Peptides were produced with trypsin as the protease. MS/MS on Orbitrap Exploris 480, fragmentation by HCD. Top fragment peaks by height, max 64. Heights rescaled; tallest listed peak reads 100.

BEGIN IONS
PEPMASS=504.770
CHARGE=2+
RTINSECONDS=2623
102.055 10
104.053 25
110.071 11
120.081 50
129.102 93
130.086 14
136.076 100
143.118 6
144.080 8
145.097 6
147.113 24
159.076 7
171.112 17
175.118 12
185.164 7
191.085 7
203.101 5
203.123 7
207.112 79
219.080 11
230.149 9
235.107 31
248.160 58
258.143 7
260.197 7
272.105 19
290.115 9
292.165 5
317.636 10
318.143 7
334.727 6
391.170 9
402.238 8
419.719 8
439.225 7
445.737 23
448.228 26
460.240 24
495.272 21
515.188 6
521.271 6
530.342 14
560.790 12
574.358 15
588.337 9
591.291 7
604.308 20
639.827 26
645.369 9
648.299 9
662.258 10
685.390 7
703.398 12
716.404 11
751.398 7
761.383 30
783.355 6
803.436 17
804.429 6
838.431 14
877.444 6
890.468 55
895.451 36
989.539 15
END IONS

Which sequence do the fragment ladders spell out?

The precursor is at m/z 504.770, its charge is 2+, and its neutral mass is 1007.525 Da.

y ladder (C-terminus first), start = water + proton (19.018):
y1 147.113: +128.095 = K
y2 248.160: +101.047 = T
y4 460.240: +212.080 = a gap that could be D + P
y5 588.337: +128.097 = K
y6 751.398: +163.061 = Y
y7 838.431: +87.033 = S
y8 895.451: +57.020 = G
From the last y ion up to MH+: 113.08 = L/I

Here is the b series, read from the N-terminus and starting from a proton (1.007):
b2 171.112: +170.105 = a gap that could be A + V, or G + L/I
b3 258.143: +87.031 = S
b(n) 761.383: +503.240 = a stretch of undetermined residues
Last b -> MH+ - H2O (whole peptide): 229.14 = a gap that could be K + T

So far the sequence reads LGSYK[212.080]TK, with masses in place of the unread parts. L stands for leucine or isoleucine, which have the same mass.

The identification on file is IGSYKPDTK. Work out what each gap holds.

PD accounts for the 212.080 gap (calc. 212.080).
Calculated mass 1007.529 Da; observed 1007.525 Da.

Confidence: high
Fragment assignments:
147.11: y1
248.16: y2
460.24: y4
588.34: y5
751.40: y6
838.43: y7
419.72: y7++
895.45: y8
448.23: y8++
171.11: b2
258.14: b3
761.38: b7
129.10: y1-H2O
130.09: y1-NH3
877.44: y8-H2O
439.23: y8-H2O++
143.12: a2
230.15: a3
136.08: immonium Y